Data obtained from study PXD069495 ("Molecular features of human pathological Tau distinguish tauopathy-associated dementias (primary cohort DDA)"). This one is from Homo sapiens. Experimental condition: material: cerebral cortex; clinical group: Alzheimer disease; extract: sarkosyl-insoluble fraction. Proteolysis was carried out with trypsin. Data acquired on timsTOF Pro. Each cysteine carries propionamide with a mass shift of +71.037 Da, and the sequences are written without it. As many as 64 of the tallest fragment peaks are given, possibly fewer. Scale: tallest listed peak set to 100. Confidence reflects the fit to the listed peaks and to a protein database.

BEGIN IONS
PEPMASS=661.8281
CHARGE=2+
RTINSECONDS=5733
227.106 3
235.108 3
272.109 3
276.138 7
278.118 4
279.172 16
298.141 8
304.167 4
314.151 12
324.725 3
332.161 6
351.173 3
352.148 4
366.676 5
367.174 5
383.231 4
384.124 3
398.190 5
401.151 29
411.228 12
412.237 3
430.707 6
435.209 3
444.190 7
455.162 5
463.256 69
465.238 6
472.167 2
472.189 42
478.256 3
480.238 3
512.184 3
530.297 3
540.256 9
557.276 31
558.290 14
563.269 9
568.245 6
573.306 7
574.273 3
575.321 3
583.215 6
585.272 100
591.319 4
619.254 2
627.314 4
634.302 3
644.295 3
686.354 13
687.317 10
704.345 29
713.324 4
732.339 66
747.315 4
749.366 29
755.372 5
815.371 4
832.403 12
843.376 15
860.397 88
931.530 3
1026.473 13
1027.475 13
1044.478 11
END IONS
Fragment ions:
  235.108 int(SF)
  272.109 b2
  276.138 int(FQ)
  279.172 y2
  298.141 int(PEA)
  314.151 int(PSF-H2O)
  332.161 int(PSF)
  401.151 b3
  411.228 int(PEAI)
  444.190 a4
  463.256 y4
  472.189 b4
  557.276 a5
  573.306 y5-H2O
  585.272 b5
  591.319 y5
  686.354 int(PEAIFQ)
  704.345 a6
  732.339 b6
  832.403 a7
  843.376 b7-NH3
  860.397 b7
  1026.473 b9-H2O
  1027.475 b9-NH3
  1044.478 b9
Proposed sequence: CPEAIFQPSFL (prob. 50%) or CPEALFQPSFL (prob. 50%)